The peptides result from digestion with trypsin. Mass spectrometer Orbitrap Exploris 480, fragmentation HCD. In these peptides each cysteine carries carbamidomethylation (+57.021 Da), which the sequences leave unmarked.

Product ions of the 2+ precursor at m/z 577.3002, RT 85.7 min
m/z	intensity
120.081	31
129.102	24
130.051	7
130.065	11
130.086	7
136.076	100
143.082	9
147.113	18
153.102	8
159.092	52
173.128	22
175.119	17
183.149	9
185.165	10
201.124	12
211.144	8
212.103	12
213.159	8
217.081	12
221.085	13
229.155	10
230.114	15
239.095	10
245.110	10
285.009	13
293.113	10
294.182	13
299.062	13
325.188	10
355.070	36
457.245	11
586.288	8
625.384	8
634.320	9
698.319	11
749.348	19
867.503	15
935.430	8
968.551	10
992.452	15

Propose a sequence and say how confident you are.
#1 (carb)-VSLIAADM(ox)FK - 0.85

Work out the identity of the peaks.
147.113 is y1 +K; 294.182 is y2 +F; 698.319 is y6; 143.082 is b1 +(carb)-V; 230.114 is b2 +S; 129.102 is y1-H2O; 130.086 is y1-NH3; 634.320 is y6-CH4SO; 212.103 is b2-H2O; 325.188 is b3-H2O; 120.081 is immonium F